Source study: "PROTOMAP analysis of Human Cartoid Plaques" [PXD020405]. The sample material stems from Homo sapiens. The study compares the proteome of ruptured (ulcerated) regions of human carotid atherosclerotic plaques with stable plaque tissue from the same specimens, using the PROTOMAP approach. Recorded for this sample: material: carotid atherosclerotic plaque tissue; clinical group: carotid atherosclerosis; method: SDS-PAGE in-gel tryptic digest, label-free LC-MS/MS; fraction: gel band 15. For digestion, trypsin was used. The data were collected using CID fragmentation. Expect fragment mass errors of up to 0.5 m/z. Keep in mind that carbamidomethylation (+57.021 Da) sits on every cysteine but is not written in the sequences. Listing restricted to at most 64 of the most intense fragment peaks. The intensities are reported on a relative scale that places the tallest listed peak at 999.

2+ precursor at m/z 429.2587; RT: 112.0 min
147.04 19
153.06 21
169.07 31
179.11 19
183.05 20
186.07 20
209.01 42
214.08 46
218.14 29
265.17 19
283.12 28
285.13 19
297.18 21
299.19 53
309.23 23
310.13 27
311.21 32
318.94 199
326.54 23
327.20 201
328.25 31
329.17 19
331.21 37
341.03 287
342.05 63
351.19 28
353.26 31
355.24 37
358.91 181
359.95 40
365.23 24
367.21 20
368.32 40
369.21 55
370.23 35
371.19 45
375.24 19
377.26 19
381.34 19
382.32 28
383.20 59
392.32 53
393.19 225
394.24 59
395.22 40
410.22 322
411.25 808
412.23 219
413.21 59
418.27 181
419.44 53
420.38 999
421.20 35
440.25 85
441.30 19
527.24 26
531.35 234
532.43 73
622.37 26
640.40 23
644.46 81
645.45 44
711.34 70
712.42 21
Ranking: {"(+27.99)-NALLSLAK": 0.85}
Modifications: formylation on the N-terminus
Monoisotopic mass: 856.5018 Da
Precursor error: +1.2 ppm
Share of listed intensity explained: 41%
Bond coverage: 6 of 7
Organism: Homo sapiens
Measured neutral mass: 856.503 Da
Residues whose order the peaks leave open: N1-A2
Marked peaks:
186.07 a2
214.08 b2
218.14 y2
299.19 a3
309.23 b3-H2O
310.13 b3-NH3
327.20 b3
331.21 y3
418.27 y4
419.44 y4 13C
420.38 p-H2O++
440.25 b4
441.30 b4 13C
527.24 b5
531.35 y5
532.43 y5 13C
622.37 b6-H2O
640.40 b6
644.46 y6
645.45 y6 13C
711.34 b7
712.42 b7 13C